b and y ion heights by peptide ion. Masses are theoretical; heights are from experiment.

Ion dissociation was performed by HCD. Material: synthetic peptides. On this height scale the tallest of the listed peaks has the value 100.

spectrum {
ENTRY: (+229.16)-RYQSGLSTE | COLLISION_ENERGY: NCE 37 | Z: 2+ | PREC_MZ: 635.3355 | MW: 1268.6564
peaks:
peak 511.285 100 b7 2+
peak 249.108 81 y2
peak 148.060 77 y1
peak 411.227 75 b5 2+
peak 467.769 59 b6 2+
peak 821.447 58 b5
peak 934.531 54 b6
peak 561.809 43 b8 2+
peak 1021.563 40 b7
peak 382.716 23 b4 2+
peak 386.271 15 b1
peak 549.335 15 b2
peak 677.393 12 b3
}

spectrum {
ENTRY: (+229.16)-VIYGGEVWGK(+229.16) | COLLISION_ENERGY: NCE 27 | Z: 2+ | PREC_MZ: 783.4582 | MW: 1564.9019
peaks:
peak 329.239 100 b1
peak 442.323 78 b2
peak 433.297 44 y2
peak 605.386 33 b3
peak 619.377 33 y3
peak 718.445 22 y4
peak 848.472 22 b6
peak 961.530 22 y7
peak 1124.594 22 y8
peak 1237.678 22 y9
peak 376.276 11 y1
peak 719.429 11 b5
peak 947.540 11 b7
}

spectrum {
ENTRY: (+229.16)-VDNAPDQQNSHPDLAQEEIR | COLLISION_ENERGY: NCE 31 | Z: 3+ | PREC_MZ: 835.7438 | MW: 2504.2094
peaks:
peak 1070.548 100 y9
peak 629.346 49 b4
peak 841.425 29 b6
peak 288.203 25 y2
peak 824.382 24 b13 2+
peak 858.468 24 y7
peak 444.266 17 b2
peak 718.342 14 b11 2+
peak 704.844 13 y12 2+
peak 175.119 12 y1
peak 969.484 12 b7
peak 1298.617 12 b10
peak 558.308 11 b3
peak 745.384 9 y6
peak 604.307 8 y10 2+
peak 973.495 8 y8
peak 1097.542 8 b8
peak 1211.585 8 b9
peak 329.239 7 b1
peak 535.777 7 y9 2+
peak 832.903 7 y14 2+
peak 1109.514 7 b18 2+
peak 1207.607 7 y10
peak 417.246 5 y3
peak 674.347 5 y5
peak 938.943 5 y16 2+
peak 546.288 4 y4
peak 880.924 4 b14 2+
peak 916.442 4 b15 2+
peak 1294.639 4 y11
peak 1408.682 4 y12
peak 647.823 3 y11 2+
peak 980.472 3 b16 2+
peak 1031.483 3 y18 2+
peak 1044.993 3 b17 2+
peak 1435.676 3 b11
peak 1088.996 1 y19 2+
peak 1166.056 1 b19 2+
}

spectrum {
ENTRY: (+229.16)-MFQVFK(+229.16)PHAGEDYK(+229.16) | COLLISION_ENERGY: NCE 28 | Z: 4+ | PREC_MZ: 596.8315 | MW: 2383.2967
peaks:
peak 620.370 100 b6 2+
peak 491.953 45 b8 3+
peak 615.996 36 b12 3+
peak 376.276 27 y1
peak 515.632 27 b9 3+
peak 539.339 27 y2
peak 573.293 27 y8 2+
peak 577.653 27 b11 3+
peak 654.366 27 y3
peak 840.430 27 y5
peak 737.426 18 b8 2+
peak 911.467 18 y6
peak 534.639 9 b10 3+
peak 636.338 9 b3
peak 735.406 9 b4
}

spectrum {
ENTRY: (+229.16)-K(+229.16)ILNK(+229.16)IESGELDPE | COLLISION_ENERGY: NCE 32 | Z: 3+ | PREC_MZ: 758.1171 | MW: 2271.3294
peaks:
peak 245.113 100 y2
peak 1014.619 66 b12 2+
peak 900.564 16 b10 2+
peak 360.140 11 y3
peak 957.106 10 b11 2+
peak 764.016 9 b7 2+
peak 642.952 4 b5 2+
peak 699.494 4 b6 2+
peak 407.302 3 b3 2+
peak 807.531 3 b8 2+
peak 148.060 1 y1
peak 294.218 1 b1 2+
peak 350.760 1 b2 2+
peak 587.428 1 b1
peak 700.512 1 b2
peak 836.042 1 b9 2+
}

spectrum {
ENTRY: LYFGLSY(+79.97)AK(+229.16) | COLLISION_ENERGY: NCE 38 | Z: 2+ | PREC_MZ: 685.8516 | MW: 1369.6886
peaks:
peak 777.375 100 y4
peak 376.276 68 y1
peak 447.313 63 y2
peak 690.343 42 y3
peak 277.155 41 b2
peak 947.480 41 y6
peak 389.191 37 y4 2+
peak 1094.548 16 y7
peak 890.459 15 y5
peak 445.733 10 y5 2+
peak 481.245 8 b4
peak 547.778 4 y7 2+
peak 474.244 2 y6 2+
}

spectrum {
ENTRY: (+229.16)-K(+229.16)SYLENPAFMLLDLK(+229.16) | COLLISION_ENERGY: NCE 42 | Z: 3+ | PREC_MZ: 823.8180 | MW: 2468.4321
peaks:
peak 597.350 100 b6 2+
peak 489.360 48 y2
peak 540.329 42 b5 2+
peak 681.395 34 b8 2+
peak 376.276 28 y1
peak 604.387 26 y3
peak 645.877 25 b7 2+
peak 419.265 20 b3 2+
peak 717.471 18 y4
peak 475.807 16 b4 2+
peak 1193.693 12 b6
peak 830.555 10 y5
peak 587.428 7 b1
peak 337.734 6 b2 2+
peak 837.523 6 b3
peak 1079.650 6 b5
peak 754.929 5 b9 2+
peak 950.608 5 b4
peak 961.595 5 y6
peak 1108.664 5 y7
peak 674.460 4 b2
peak 294.218 2 b1 2+
peak 1276.754 1 y9
}

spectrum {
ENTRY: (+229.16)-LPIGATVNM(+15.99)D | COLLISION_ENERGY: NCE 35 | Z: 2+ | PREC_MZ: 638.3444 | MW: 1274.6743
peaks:
peak 343.254 100 b1
peak 782.497 95 b6
peak 681.450 69 b5
peak 281.080 49 y2
peak 553.391 40 b3
peak 610.413 38 b4
peak 395.123 32 y3
peak 881.566 25 b7
peak 995.609 18 b8
peak 440.307 11 b2
peak 494.192 2 y4
}

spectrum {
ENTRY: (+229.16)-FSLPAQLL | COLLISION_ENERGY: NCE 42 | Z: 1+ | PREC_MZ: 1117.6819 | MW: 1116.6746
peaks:
peak 464.271 100 b2
peak 377.239 72 b1
peak 577.355 21 b3
peak 132.102 3 y1
peak 674.407 3 b4
peak 745.445 3 b5
peak 245.186 2 y2
}

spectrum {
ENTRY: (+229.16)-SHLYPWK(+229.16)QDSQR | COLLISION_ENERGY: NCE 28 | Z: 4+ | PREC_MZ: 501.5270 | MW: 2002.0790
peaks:
peak 637.346 100 y8 2+
peak 425.233 34 y8 3+
peak 454.261 32 b2
peak 567.345 26 b3
peak 284.176 19 b3 2+
peak 365.708 14 b4 2+
peak 495.780 10 y6 2+
peak 588.820 9 y7 2+
peak 718.878 8 y9 2+
peak 730.409 8 b4
peak 390.210 6 y3
peak 227.634 5 b2 2+
peak 479.588 5 y9 3+
peak 175.119 2 y1
peak 633.295 2 y5
peak 317.202 1 b1
peak 505.237 1 y4
}

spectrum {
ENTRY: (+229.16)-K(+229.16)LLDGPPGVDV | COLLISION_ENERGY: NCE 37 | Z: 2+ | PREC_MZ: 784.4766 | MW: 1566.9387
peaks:
peak 618.889 100 b8 2+
peak 541.852 96 b6 2+
peak 493.326 79 b5 2+
peak 725.937 41 b10 2+
peak 928.623 37 b4
peak 583.309 23 y6
peak 668.424 23 b9 2+
peak 985.645 21 b5
peak 587.428 18 b1
peak 486.256 11 y5
peak 590.379 10 b7 2+
peak 700.512 8 b2
peak 233.113 6 y2
peak 640.330 6 y7
peak 813.596 6 b3
peak 1082.697 3 b6
peak 1236.772 3 b8
}

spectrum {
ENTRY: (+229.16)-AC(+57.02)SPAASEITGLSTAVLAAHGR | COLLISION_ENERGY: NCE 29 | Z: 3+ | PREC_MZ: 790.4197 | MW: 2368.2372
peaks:
peak 982.543 100 y10
peak 1003.472 96 b8
peak 723.426 77 y7
peak 895.511 69 y9
peak 624.358 65 y6
peak 1152.648 59 y12
peak 794.463 55 y8
peak 787.397 52 b6
peak 1253.696 52 y13
peak 511.274 49 y5
peak 440.236 29 y4
peak 716.360 29 b5
peak 1116.556 29 b9
peak 627.352 23 y13 2+
peak 1274.625 20 b11
peak 576.828 19 y12 2+
peak 232.140 17 y2
peak 369.199 17 y3
peak 1095.627 17 y11
peak 491.775 16 y10 2+
peak 874.429 16 b7
peak 548.270 14 b3
peak 175.119 13 y1
}

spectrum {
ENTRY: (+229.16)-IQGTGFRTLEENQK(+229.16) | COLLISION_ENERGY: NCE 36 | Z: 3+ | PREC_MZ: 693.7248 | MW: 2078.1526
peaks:
peak 343.254 100 b1
peak 868.960 92 y13 2+
peak 376.276 83 y1
peak 618.377 75 y3
peak 747.420 67 y4
peak 471.313 50 b2
peak 666.877 50 b10 2+
peak 686.403 50 b5
peak 495.290 42 b7 2+
peak 504.334 42 y2
peak 804.931 42 y12 2+
peak 876.462 42 y5
peak 629.382 33 b4
peak 731.399 33 b11 2+
peak 833.472 25 b6
peak 788.420 17 b12 2+
peak 852.449 17 b13 2+
peak 989.547 17 y6
peak 1090.594 17 y7
peak 545.814 8 b8 2+
peak 602.356 8 b9 2+
peak 725.896 8 y10 2+
}